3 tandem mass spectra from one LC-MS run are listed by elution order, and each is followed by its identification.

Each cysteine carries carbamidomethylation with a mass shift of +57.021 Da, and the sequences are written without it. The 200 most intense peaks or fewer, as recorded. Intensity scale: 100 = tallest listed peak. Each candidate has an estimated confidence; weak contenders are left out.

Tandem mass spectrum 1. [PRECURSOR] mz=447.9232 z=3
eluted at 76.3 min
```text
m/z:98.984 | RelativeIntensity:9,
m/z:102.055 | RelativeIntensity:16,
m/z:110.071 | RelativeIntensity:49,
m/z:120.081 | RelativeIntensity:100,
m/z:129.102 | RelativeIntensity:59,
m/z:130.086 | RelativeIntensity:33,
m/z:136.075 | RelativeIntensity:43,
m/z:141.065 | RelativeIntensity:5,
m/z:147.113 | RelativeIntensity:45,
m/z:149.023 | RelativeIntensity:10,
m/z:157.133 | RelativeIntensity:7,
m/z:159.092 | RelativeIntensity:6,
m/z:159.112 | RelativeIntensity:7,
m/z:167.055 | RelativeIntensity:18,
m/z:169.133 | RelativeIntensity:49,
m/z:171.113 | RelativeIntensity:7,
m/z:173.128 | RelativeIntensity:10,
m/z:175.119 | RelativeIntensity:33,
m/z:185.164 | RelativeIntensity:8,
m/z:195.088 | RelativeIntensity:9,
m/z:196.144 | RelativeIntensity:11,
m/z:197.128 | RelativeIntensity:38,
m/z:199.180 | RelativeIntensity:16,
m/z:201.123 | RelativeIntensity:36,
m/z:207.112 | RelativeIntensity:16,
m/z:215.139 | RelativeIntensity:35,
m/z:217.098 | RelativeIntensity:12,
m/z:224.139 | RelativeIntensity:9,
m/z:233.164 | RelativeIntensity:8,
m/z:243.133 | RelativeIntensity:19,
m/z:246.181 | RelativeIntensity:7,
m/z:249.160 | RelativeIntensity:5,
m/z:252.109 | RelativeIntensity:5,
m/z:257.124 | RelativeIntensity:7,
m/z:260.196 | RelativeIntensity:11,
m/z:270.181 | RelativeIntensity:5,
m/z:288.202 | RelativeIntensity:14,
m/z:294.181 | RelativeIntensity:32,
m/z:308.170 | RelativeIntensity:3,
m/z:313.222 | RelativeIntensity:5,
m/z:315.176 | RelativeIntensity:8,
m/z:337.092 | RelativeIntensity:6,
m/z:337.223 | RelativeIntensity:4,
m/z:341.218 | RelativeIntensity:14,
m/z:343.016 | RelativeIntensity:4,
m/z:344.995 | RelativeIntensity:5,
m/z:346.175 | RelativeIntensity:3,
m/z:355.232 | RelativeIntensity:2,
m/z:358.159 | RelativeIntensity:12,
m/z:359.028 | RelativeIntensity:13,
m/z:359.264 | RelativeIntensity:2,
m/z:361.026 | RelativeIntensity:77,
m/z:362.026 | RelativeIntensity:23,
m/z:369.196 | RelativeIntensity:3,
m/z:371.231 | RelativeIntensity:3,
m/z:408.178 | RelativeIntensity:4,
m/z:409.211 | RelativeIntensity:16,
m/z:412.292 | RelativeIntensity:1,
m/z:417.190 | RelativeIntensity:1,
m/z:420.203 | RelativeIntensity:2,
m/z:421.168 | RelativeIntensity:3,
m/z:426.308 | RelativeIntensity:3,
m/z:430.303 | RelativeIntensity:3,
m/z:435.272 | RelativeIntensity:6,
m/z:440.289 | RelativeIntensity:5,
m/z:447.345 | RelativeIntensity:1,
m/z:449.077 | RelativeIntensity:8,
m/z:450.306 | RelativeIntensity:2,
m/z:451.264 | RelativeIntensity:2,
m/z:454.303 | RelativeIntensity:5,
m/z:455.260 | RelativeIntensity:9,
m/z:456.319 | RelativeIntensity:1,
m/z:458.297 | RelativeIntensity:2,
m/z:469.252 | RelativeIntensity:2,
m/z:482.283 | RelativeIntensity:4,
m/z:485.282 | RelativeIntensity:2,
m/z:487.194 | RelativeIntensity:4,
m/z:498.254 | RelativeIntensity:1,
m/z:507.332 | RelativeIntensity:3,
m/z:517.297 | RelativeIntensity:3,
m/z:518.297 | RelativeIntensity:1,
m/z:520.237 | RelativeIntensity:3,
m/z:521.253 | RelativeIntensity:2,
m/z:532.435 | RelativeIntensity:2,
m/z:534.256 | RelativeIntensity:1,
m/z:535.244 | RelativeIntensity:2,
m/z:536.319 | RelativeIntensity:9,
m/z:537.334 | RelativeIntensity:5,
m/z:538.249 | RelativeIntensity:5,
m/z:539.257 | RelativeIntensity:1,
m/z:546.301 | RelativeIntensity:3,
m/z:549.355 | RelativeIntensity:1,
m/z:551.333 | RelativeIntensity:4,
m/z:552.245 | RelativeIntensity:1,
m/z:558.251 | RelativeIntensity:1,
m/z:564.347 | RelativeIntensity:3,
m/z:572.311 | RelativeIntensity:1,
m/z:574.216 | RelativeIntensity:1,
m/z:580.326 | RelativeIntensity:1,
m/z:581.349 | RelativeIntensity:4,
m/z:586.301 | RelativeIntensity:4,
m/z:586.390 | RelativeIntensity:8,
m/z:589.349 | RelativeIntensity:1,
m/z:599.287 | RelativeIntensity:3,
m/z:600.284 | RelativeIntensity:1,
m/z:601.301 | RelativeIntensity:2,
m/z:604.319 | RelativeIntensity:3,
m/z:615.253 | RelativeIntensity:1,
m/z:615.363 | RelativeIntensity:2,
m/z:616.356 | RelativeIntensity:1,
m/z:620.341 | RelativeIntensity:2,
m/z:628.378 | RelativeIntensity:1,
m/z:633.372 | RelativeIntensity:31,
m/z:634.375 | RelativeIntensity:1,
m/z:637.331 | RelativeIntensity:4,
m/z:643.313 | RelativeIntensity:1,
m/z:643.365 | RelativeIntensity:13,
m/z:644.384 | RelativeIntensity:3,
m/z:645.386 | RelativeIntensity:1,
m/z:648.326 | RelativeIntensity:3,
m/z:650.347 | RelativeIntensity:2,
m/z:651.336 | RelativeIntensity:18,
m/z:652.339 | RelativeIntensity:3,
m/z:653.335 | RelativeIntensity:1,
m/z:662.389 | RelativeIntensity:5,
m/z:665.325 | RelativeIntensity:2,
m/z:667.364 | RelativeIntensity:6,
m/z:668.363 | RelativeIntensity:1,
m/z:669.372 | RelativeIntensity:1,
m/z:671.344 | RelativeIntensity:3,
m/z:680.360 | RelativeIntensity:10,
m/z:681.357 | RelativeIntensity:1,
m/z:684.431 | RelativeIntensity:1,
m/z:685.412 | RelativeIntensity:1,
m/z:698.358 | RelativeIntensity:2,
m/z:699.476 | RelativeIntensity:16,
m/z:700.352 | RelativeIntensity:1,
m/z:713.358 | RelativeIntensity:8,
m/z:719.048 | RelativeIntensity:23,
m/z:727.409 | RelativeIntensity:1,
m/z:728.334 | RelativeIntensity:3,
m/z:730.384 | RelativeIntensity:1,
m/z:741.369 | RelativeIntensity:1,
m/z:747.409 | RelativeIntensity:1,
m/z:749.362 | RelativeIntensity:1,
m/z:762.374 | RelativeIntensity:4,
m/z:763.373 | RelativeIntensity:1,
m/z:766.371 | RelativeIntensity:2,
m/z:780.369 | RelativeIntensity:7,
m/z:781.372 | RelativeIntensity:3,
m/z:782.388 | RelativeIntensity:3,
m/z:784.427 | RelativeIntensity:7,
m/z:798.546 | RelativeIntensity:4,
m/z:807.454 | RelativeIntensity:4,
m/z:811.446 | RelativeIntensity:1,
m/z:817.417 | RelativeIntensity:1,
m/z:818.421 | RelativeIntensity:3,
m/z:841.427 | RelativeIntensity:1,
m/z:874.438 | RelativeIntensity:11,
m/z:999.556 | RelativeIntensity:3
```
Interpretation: QLLLGHYEQLK
How sure: 0.99
PTMs: none; Formula: C62H100N16O17; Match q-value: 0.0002
Labelled peaks:
129.102,y1-H2O
110.071,immonium H
147.113,y1
136.075,immonium Y
130.086,y1-NH3
409.211,y6^2+
102.055,immonium E
260.196,y2
874.438,y7
680.360,y5
224.139,b2-H2O
337.223,b3-H2O
807.454,b7-H2O
507.332,b5-H2O
517.297,y4
644.384,b6-H2O
371.231,y3-NH3
450.306,b4-H2O
355.232,b3
518.297,y4 M+1
817.417,y6
681.357,y5 M+1
645.386,b6-H2O M+1

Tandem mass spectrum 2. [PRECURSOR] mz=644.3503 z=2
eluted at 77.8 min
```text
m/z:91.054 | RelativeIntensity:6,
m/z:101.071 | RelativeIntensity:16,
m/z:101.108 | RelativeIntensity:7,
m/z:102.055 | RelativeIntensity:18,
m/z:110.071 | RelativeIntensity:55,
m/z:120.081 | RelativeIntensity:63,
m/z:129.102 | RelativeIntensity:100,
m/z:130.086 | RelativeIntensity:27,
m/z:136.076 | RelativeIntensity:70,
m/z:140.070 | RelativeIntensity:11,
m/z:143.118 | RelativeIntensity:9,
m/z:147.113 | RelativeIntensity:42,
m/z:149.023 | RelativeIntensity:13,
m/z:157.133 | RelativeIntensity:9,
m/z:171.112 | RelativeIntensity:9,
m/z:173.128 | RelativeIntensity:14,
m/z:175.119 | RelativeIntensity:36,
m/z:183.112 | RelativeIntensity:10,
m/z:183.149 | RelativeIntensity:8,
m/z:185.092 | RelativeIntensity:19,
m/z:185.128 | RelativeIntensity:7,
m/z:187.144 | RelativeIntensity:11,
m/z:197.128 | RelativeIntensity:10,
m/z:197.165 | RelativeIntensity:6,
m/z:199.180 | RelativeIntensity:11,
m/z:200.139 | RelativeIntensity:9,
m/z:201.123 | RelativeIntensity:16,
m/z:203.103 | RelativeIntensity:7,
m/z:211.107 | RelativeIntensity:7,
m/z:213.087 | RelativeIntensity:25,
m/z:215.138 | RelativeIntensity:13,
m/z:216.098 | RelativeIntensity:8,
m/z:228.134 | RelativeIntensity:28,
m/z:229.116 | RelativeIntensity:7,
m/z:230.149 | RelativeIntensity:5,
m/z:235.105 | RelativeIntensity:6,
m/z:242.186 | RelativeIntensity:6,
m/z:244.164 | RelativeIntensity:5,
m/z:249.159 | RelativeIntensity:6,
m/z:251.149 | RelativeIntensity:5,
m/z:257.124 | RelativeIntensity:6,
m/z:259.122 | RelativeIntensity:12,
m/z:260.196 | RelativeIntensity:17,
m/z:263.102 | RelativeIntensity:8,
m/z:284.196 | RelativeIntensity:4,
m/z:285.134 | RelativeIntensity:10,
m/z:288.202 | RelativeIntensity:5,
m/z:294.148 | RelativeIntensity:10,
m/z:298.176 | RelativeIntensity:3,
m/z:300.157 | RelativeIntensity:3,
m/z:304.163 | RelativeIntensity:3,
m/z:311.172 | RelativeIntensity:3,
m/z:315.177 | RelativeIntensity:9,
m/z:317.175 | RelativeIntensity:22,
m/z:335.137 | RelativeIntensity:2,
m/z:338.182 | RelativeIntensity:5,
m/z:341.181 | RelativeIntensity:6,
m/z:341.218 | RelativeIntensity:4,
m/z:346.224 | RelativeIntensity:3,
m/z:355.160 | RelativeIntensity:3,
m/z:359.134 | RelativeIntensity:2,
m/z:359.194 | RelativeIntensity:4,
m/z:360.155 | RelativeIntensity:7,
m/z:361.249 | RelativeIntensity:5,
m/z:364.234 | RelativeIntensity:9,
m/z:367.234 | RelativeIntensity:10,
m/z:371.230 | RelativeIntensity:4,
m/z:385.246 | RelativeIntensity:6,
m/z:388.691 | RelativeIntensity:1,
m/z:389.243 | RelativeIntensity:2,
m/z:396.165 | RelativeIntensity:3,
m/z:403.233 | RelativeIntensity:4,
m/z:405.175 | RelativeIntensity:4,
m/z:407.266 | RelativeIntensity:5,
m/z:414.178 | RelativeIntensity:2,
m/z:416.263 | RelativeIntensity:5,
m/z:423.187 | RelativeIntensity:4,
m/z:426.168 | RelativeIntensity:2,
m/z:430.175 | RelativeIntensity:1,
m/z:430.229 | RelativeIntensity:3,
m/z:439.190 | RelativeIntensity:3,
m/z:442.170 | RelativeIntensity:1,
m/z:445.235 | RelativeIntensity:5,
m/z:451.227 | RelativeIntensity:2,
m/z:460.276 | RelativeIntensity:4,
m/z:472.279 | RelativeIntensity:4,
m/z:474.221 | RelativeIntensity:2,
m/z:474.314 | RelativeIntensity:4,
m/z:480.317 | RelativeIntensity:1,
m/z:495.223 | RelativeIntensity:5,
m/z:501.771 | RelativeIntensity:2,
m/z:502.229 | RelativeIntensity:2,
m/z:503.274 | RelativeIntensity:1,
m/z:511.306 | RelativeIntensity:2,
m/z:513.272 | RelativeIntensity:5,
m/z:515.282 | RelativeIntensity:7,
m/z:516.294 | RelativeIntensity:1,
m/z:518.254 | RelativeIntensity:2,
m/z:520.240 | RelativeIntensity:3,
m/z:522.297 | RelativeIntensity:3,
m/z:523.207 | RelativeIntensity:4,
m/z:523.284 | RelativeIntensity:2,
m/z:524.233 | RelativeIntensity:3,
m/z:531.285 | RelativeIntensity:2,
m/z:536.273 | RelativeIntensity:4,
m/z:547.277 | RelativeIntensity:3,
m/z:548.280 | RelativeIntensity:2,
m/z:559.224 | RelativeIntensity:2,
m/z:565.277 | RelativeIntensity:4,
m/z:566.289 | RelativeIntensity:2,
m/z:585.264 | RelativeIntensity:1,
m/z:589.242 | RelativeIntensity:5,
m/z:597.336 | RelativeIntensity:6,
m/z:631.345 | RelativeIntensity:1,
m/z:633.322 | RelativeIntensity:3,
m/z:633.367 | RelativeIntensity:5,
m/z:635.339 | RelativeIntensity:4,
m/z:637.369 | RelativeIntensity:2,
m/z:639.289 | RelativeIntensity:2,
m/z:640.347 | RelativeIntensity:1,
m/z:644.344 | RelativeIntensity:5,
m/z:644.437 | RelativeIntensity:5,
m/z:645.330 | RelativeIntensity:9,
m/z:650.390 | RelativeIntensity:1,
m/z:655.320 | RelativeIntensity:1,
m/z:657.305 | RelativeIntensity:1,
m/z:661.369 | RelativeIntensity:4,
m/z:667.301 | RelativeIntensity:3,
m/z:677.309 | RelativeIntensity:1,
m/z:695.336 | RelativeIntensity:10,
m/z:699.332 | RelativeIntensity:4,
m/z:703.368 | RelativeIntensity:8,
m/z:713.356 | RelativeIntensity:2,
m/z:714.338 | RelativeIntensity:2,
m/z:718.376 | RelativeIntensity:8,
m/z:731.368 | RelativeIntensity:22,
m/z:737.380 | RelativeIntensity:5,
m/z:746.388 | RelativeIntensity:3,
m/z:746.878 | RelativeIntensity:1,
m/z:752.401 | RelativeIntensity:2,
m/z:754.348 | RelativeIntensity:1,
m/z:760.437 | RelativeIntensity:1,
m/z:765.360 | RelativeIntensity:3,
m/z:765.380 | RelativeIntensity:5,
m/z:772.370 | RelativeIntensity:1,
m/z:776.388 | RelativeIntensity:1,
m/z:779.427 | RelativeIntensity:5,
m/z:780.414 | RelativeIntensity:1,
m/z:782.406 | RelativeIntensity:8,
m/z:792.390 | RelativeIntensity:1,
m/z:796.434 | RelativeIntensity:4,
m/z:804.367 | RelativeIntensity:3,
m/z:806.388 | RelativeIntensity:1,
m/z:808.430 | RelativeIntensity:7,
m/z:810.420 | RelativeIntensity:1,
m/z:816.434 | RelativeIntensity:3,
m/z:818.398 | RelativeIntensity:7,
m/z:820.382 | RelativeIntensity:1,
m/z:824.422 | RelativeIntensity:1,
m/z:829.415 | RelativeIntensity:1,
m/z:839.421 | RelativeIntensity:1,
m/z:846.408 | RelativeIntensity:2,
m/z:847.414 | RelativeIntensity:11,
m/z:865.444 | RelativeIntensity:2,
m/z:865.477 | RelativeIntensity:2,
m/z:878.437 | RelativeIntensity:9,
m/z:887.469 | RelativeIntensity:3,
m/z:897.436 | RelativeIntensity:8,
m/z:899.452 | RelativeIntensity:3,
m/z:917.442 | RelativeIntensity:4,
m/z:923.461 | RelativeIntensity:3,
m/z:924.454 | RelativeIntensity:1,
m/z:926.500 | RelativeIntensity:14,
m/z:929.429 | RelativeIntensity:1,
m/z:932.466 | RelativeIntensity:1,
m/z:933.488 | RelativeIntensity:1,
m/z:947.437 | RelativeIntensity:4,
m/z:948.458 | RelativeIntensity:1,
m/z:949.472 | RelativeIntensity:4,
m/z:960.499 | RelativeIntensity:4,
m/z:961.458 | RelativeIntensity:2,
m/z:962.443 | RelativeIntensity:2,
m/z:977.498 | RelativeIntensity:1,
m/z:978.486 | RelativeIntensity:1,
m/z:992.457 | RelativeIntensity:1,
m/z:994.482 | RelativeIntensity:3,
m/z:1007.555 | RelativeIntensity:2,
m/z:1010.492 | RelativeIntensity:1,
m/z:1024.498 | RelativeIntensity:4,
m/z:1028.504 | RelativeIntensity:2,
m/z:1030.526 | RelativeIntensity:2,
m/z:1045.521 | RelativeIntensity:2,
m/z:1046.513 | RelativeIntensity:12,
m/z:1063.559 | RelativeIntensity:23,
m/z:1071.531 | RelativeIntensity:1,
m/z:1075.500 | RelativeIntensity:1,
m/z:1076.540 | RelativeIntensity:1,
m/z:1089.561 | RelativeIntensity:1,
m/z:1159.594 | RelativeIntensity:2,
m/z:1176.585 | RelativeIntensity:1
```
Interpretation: KLVEDGWAELK
How sure: 0.90
PTMs: none; Formula: C59H94N14O18; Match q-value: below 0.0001; From protein: NADH dehydrogenase [ubiquinone] 1 beta subcomplex subunit 9 (G4VNA0)
Labelled peaks:
129.102,y1-H2O
147.113,y1
130.086,y1-NH3
102.055,immonium E
260.196,y2
1046.513,y9
101.108,a1
818.398,y7
242.186,b2
947.437,y8
460.276,y4
635.339,prec-H2O^2+
371.230,y3-H2O
899.452,b8
1159.594,y10
474.221,y8^2+
1028.504,b9
389.243,y3
810.420,b7-H2O
1010.492,b9-H2O
929.429,y8-H2O
Probable second peptide in the scan: ETPDFYIEM[Oxidation]K [z=2] - y2 294.148, y3 423.187, y4 536.273, y5 699.332, y6 846.408

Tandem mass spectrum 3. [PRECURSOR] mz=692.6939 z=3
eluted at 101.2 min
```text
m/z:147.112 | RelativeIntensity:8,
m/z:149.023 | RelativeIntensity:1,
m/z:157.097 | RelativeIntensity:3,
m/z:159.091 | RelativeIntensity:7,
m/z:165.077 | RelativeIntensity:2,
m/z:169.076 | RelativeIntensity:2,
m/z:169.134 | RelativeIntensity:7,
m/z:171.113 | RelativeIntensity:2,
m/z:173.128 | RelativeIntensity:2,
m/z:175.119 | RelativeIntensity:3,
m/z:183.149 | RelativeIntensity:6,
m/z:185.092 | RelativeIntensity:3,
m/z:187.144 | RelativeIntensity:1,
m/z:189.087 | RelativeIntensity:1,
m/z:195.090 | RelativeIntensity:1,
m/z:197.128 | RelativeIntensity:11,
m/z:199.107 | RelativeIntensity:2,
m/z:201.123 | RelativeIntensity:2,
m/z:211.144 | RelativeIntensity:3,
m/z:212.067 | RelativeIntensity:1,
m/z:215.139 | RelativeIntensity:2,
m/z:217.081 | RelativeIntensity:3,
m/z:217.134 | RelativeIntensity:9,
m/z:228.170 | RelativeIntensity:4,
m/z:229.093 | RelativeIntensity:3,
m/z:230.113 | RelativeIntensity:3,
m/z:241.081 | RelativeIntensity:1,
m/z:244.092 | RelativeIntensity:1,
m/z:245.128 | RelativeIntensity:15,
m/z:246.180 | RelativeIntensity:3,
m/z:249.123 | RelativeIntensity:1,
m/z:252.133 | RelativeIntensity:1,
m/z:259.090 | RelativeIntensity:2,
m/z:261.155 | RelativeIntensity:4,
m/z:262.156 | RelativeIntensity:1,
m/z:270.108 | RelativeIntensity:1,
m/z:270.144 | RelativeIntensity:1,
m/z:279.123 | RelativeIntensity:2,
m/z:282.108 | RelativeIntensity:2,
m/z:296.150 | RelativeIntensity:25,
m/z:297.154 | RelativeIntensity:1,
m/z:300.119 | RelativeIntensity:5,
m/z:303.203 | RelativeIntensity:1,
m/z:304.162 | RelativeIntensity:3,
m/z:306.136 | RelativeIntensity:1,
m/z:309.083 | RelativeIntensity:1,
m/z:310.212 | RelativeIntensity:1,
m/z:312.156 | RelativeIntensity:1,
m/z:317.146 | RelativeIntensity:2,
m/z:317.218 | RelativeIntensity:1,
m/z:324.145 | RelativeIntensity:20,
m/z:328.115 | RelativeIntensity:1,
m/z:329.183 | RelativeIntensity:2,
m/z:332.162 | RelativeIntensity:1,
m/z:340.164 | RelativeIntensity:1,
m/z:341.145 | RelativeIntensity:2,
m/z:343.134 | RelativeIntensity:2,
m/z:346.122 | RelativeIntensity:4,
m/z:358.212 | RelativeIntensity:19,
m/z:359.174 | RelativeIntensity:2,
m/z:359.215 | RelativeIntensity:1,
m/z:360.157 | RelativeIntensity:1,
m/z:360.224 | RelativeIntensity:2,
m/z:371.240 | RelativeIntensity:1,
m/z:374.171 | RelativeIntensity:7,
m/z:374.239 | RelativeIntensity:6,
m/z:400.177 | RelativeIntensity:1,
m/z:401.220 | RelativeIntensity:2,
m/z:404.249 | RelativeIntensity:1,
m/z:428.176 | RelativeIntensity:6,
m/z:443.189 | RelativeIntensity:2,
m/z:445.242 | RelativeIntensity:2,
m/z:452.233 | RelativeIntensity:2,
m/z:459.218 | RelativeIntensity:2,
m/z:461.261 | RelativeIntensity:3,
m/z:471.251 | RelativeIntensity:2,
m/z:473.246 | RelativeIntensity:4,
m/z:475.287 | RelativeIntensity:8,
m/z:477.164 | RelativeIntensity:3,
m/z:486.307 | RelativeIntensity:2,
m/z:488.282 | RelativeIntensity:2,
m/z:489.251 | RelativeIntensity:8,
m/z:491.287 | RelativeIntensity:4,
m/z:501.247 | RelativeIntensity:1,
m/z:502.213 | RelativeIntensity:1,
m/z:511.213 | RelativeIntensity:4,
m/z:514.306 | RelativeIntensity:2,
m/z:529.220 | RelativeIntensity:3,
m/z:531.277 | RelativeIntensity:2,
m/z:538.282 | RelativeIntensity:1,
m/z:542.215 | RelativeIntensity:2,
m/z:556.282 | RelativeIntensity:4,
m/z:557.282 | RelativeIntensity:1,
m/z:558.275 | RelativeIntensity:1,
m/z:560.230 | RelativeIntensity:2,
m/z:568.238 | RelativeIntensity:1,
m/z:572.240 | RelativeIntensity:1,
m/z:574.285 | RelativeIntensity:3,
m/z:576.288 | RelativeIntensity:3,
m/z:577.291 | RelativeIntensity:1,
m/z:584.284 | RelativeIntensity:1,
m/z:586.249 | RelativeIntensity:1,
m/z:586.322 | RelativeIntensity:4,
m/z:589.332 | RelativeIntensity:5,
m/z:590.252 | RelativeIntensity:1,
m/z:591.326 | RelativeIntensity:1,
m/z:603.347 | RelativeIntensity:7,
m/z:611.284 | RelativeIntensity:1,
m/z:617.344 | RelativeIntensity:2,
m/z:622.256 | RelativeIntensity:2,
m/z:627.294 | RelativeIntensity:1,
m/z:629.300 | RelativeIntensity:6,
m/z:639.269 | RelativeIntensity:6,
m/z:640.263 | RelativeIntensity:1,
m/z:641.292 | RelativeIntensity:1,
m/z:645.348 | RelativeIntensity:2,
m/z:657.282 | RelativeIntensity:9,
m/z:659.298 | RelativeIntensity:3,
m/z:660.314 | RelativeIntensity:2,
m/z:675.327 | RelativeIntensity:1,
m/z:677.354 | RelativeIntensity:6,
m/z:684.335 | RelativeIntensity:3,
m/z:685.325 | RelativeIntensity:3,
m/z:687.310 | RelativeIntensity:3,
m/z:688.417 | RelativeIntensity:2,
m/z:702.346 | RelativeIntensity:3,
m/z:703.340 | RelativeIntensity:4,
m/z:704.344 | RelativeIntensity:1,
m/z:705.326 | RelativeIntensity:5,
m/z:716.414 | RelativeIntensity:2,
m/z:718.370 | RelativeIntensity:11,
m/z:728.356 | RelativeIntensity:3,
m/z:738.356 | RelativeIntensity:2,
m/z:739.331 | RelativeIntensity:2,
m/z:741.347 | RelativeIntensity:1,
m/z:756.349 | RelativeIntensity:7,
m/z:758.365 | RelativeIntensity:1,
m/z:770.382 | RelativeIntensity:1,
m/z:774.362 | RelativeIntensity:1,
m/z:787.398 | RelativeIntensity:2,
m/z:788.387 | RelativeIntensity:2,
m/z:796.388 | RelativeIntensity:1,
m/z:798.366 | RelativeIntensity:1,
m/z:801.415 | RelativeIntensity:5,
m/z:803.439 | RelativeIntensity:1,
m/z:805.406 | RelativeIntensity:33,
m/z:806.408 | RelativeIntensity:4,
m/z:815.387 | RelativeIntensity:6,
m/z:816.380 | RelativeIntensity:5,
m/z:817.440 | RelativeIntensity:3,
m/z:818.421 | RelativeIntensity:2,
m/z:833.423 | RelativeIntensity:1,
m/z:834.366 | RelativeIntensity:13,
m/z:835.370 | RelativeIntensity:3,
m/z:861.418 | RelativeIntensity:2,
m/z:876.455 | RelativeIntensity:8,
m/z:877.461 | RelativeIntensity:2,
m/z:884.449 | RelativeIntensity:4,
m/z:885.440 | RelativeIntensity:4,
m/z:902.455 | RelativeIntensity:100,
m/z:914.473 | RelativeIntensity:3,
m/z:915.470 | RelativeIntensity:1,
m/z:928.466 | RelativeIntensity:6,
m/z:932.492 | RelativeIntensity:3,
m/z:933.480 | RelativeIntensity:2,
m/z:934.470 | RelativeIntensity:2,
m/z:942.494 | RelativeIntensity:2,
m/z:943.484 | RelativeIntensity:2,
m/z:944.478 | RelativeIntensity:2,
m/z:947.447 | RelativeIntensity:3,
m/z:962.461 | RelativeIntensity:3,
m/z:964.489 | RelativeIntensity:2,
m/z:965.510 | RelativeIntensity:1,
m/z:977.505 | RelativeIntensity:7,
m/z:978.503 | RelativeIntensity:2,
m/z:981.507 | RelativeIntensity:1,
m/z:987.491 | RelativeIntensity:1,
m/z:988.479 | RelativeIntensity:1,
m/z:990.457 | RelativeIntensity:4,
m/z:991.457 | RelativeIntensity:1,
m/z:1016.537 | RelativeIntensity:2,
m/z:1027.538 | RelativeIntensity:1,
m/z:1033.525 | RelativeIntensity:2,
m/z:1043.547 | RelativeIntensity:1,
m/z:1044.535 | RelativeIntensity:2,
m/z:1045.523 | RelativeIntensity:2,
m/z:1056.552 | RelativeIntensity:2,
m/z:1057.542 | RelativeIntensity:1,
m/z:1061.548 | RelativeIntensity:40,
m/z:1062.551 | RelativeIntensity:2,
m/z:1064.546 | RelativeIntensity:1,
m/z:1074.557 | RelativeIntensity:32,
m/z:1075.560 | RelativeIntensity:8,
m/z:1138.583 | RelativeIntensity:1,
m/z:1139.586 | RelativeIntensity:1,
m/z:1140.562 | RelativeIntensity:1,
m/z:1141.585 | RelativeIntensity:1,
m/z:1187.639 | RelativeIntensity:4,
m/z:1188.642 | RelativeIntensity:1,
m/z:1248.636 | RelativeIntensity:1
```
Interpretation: VKPFLMSEEIPSDQTGAVK
How sure: 0.99
PTMs: none; Formula: C92H150N22O30S; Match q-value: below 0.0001
Labelled peaks:
902.455,y9
805.406,y8
358.212,int. PFL
718.370,y7
147.112,y1
489.251,int. PFLM
475.287,y5
603.347,y6
428.176,int. PSDQ
374.239,y4
705.326,int. PFLMSE
300.119,int. PSD
806.408,y8 M+1
586.322,y6-NH3
884.449,y9-H2O
346.122,int. SEE
228.170,b2
885.440,y9-NH3
230.113,int. TGA
576.288,int. PFLMS
246.180,y2
932.492,b8
477.164,int. MSEE
728.356,b13-H2O^2+
211.144,b2-NH3
914.473,b8-H2O
529.220,int. PSDQT
788.387,y8-NH3
787.398,y8-H2O
486.307,int. KPFL
282.108,int. PSD-H2O
688.417,a6
531.277,b9^2+
329.183,int. TGAV
716.414,b6
328.115,int. SEE-H2O
317.218,y3
803.439,b7
332.162,int. LMS
577.291,int. PFLMS M+1
359.215,int. PFL M+1
915.470,b8-H2O M+1
586.249,int. PSDQTG
Probable second peptide in the scan: HWPFEVTQVGGK [z=2] - y3 261.155, b2 324.145, y4 360.224, y5 488.282, y6 589.332, y8 817.440

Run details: The sample analysed here came from Schistosoma mansoni. Conditions of this sample: material: male posterior third (back end); time: adult, 45 days after mouse infection; sex: male. Protein cleavage by trypsin.